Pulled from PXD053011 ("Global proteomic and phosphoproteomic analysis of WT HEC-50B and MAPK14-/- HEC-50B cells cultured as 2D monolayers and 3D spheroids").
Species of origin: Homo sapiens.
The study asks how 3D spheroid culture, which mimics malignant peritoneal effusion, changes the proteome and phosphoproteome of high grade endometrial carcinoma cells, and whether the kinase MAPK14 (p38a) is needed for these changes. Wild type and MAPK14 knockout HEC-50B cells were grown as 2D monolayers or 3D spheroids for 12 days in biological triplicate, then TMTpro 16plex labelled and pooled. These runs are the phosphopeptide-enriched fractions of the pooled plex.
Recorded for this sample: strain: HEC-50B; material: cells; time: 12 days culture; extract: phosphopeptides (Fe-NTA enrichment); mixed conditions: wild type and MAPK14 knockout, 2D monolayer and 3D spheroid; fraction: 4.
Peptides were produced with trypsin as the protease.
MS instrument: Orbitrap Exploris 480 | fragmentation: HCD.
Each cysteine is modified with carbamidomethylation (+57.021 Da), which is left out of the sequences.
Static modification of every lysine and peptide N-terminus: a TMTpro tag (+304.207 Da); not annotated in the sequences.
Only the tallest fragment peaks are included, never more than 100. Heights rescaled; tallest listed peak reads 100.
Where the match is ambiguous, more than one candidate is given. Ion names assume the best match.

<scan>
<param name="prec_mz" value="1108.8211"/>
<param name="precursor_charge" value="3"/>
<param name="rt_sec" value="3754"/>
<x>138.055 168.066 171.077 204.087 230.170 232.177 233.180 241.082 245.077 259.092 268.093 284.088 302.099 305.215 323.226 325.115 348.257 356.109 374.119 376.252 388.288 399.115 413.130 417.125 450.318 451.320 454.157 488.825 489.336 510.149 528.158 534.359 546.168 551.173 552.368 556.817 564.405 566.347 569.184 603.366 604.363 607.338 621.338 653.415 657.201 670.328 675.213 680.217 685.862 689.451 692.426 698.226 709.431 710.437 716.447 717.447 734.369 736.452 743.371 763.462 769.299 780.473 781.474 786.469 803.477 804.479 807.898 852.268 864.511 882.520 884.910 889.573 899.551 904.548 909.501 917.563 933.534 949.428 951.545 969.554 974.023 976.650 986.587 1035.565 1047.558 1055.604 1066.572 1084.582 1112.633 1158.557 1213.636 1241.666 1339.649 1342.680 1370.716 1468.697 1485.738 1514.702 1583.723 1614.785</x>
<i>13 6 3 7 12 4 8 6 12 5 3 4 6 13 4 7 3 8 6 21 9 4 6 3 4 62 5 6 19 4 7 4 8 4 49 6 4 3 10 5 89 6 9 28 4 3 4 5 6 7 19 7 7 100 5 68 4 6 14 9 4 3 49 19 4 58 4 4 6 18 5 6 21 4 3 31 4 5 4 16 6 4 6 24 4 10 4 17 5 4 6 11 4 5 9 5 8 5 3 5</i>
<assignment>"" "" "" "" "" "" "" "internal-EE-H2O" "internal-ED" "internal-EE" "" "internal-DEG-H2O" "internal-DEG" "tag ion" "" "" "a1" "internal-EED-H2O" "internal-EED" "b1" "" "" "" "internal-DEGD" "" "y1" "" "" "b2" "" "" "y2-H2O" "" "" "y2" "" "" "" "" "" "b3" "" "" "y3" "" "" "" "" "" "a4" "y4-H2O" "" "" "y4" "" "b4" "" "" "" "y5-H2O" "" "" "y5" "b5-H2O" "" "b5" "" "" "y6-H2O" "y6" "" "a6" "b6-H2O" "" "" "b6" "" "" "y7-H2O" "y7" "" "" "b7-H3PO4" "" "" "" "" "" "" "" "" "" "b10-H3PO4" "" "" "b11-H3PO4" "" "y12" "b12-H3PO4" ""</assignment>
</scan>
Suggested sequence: ALDISLS[+79.9663]S[+79.9663]GEEDEGDEEDSTAGTTK - 99%
PTMs: phosphorylation on S7 and phosphorylation on S8
Calculated monoisotopic mass: 3323.4352 Da
Explained intensity: 67%
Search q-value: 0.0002
From protein: pre-rRNA 2'-O-ribose RNA methyltransferase FTSJ3 (FTSJ3, Q8IY81)
Taxon: Homo sapiens
Order not fixed by the main ion series: S7-E13, G14-D18